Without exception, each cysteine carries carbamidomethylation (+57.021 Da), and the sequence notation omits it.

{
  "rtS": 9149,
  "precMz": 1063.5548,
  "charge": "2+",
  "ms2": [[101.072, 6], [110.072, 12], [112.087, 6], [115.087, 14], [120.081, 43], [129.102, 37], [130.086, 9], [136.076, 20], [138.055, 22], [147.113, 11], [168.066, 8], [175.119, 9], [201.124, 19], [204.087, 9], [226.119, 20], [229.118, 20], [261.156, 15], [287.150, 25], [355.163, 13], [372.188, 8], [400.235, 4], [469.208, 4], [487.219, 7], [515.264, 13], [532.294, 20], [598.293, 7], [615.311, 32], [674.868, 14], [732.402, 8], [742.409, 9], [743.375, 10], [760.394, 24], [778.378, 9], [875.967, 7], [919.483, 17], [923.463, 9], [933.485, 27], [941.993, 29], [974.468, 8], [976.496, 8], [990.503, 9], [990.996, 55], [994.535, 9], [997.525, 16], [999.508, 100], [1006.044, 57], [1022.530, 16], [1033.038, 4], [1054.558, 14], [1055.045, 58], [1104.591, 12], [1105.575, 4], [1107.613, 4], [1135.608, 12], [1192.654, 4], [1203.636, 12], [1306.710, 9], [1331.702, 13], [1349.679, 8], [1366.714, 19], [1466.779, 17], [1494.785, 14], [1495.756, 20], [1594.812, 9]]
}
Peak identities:
* 147.113 = y1 +K
* 261.156 = y2 +N
* 615.311 = y5 +PQE
* 778.378 = y6 +Y
* 1104.591 = y9 +IGR
* 1203.636 = y10 +V
* 1366.714 = y11 +Y
* 1495.756 = y12 +E
* 1594.812 = y13 +V
* 875.967 = y14++ +R
* 1006.044 = y16++ +LF
* 229.118 = b2 +DL
* 532.294 = b4 +FR
* 760.394 = b6 +VE
* 923.463 = b7 +Y
* 1022.530 = b8 +V
* 1135.608 = b9 +I
* 1192.654 = b10 +G
* 674.868 = b11++ +R
* 933.485 = b15++
* 990.503 = b16++ +N
* 129.102 = y1-H2O
* 130.086 = y1-NH3
* 372.188 = y3-H2O
* 598.293 = y5-NH3
* 974.468 = y8-NH3
* 1349.679 = y11-NH3
* 997.525 = y16-NH3++
* 515.264 = b4-NH3
* 743.375 = b6-NH3
* 1331.702 = b11-NH3
* 1494.785 = b12-NH3
* 201.124 = a2
* 732.402 = a6
* 994.535 = a8
* 1054.558 = parent-H2O++
* 1055.045 = parent-NH3++
* 226.119 = int. PQ
* 355.163 = int. PQE
* 469.208 = int. PQEN
* 101.072 = imm(Q)
* 112.087 = imm(R-NH3)
* 120.081 = imm(F)
* 136.076 = imm(Y)
What it could be:
* DLFRVEYVIGRYPQENK, probability 99%
Modifications: none
Theoretical neutral mass: 2125.0956 Da
Intensity explained: 66%
Source protein: Coagulation factor XIII A chain (F13A1, P00488)
Organism: Homo sapiens
Observed mass: 2125.095 Da
Order taken from the database: P13-E15

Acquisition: The origin of the sample is Homo sapiens. Recorded for this sample: material: peripheral blood mononuclear cells; treatment: untreated control; extract: cytoplasmic proteins; method: LC-MS/MS, Q Exactive. Peptides were produced with trypsin as the protease. Peptides were fragmented with HCD.